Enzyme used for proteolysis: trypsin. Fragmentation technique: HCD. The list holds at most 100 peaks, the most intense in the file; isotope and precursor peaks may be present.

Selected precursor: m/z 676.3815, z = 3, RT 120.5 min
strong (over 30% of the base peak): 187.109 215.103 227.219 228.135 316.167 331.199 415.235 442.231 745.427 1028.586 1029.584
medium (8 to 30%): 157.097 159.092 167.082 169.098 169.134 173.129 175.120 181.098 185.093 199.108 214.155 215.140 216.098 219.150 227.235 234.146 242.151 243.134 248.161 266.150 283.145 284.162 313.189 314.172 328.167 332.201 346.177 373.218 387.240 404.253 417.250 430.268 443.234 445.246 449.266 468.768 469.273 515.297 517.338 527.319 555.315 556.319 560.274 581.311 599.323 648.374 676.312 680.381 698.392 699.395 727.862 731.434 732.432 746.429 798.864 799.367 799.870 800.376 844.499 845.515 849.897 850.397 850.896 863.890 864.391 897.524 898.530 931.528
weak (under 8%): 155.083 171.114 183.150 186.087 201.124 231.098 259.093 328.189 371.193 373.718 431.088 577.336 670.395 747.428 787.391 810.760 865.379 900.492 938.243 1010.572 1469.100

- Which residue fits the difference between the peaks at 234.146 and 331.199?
  The gap comes to 97.053. The residue that fits is proline (P), residue mass 97.053.

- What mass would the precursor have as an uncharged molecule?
  It comes to 2026.123 Da, via (m/z − 1.00728) × 3.

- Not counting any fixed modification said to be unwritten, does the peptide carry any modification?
  Modifications to report: none.

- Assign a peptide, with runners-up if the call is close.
  DVVQIPTFVPSVPAFVPSK
Match probability: 0.99

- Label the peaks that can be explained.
  y(3)-H2O++ = 157.10, a(2) = 187.11, b(2) = 215.10, y(2) = 234.15, internal VPS-H2O = 266.15, internal VPS = 284.16, y(3)-H2O = 313.19, b(3) = 314.17, internal PAF = 316.17, internal PTF-H2O = 328.17, y(3) = 331.20, y(3) isotope = 332.20, internal PTF = 346.18, y(7)++ = 373.22, y(7)++ isotope = 373.72, internal VPAF = 415.24, y(4) = 430.27, b(4) = 442.23, b(4) isotope = 443.23, internal PTFV = 445.25, a(5) = 527.32, b(5) = 555.32, b(5) isotope = 556.32, y(5) = 577.34, internal PSVPAF = 599.32, y(6) = 648.37, y(7) = 745.43, y(7) isotope = 746.43, y(7) 2nd isotope = 747.43, y(8) = 844.50, b(8) = 900.49, y(9) = 931.53, y(10)-H2O = 1010.57, y(10) = 1028.59, y(10) isotope = 1029.58

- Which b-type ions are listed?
  b2, b3, b4, b5 and b8.

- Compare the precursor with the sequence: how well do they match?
  Compared with the calculated m/z (676.3786), the error amounts to +4.3 ppm.

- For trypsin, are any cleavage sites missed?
  None were missed.

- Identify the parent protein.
  Zona pellucida sperm-binding protein 3 (zp3e, A7MBZ6), residues 39 to 57.